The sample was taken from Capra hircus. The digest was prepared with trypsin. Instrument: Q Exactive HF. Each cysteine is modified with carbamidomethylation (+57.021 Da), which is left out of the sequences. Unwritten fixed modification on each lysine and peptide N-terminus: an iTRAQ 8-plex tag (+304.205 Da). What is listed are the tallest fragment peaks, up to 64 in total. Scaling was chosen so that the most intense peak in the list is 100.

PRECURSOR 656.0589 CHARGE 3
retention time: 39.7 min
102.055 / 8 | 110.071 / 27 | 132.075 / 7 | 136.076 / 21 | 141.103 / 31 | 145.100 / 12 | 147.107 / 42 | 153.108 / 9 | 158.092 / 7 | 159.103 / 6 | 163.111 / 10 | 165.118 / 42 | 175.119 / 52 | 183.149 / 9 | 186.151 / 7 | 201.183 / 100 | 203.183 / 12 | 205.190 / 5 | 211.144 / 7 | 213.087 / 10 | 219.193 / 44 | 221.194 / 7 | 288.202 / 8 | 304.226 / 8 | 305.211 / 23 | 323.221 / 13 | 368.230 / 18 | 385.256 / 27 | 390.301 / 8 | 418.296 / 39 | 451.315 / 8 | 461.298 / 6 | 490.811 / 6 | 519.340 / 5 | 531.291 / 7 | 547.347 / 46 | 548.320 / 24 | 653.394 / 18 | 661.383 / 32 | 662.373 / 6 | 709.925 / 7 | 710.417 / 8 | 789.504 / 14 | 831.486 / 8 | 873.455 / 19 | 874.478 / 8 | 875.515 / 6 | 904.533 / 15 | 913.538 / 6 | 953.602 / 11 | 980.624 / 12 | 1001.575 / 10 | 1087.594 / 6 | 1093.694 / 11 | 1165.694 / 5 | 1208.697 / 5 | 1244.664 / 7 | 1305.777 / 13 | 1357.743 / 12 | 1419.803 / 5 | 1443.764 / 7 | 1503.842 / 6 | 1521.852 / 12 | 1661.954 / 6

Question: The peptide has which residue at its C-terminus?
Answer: Arginine, written R.

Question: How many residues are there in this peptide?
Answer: Number of residues: 11.

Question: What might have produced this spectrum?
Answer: LENPDIKYPLR
How sure: firm

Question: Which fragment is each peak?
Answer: y1 (175.119), y2 (288.202), y3 (385.256), y4 (548.320), y5 (980.624), y5 2+ (490.811), y6 (1093.694), y8 (1305.777), y8 2+ (653.394), y9 (1419.803), y9 2+ (710.417), b1 (418.296), b2 (547.347), b3 (661.383), b5 (873.455), b7 2+ (709.925), y1-NH3 (158.092), y3-NH3 (368.230), y4-NH3 (531.291), b9-NH3 (1661.954), a1 (390.301), a2 (519.340), int(PL-CO) (183.149), int(PL) (211.144), int(PD) (213.087), immonium E (102.055), immonium Y (136.076), whole tag (305.211)

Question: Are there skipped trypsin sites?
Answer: 1 missed, following K7.

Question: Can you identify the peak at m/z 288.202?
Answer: You are looking at y2 at m/z 288.202, which corresponds to the last 2 residues (LR), charge 1+.